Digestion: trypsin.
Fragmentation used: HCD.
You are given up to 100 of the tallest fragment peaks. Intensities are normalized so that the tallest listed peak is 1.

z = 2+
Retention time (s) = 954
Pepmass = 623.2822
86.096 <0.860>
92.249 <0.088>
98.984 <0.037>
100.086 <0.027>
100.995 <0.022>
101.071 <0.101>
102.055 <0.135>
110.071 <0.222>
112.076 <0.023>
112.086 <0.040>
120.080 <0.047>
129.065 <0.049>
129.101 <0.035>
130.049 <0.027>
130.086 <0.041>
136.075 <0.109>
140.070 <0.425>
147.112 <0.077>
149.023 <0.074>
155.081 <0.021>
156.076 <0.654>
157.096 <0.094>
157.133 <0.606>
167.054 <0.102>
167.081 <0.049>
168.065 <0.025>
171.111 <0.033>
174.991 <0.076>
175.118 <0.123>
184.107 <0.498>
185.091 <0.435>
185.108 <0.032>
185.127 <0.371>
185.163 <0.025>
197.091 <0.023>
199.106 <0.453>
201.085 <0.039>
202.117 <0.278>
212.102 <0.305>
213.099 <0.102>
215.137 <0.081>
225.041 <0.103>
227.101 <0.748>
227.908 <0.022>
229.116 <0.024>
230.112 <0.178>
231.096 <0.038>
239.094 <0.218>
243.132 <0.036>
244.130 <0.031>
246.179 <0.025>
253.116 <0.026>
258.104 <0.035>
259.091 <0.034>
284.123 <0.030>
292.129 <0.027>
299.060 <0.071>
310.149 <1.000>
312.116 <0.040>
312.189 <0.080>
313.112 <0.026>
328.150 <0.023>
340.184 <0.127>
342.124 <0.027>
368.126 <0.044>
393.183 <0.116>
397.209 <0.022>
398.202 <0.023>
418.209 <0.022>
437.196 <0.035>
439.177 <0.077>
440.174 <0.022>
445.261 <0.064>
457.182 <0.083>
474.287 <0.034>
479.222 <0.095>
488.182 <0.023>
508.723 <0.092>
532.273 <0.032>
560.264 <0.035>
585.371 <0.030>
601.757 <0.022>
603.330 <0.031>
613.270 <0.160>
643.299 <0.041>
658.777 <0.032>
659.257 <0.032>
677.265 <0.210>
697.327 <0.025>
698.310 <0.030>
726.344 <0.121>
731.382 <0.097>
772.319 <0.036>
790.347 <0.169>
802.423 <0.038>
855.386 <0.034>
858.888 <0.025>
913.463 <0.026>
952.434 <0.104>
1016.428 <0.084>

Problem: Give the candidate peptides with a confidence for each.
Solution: {"QTPEIGYM[Oxidation]PGH": "high, 99%"}

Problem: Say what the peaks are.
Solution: 156.076 -> y1, 213.099 -> y2, 310.149 -> y3, 457.182 -> y4, 677.265 -> y6, 790.347 -> y7, 508.723 -> y9++, 230.112 -> b2, 393.183 -> y4-CH4SO, 613.270 -> y6-CH4SO, 212.102 -> b2-H2O, 439.177 -> b4-NH3, 1016.428 -> b9-NH3, 101.071 -> a1, 202.117 -> a2, 328.150 -> int(TPE), 340.184 -> int(PEI), 368.126 -> int(GYM[Oxidation]), 560.264 -> int(PEIGY), 86.096 -> immonium L/I, 102.055 -> immonium E, 110.071 -> immonium H, 136.075 -> immonium Y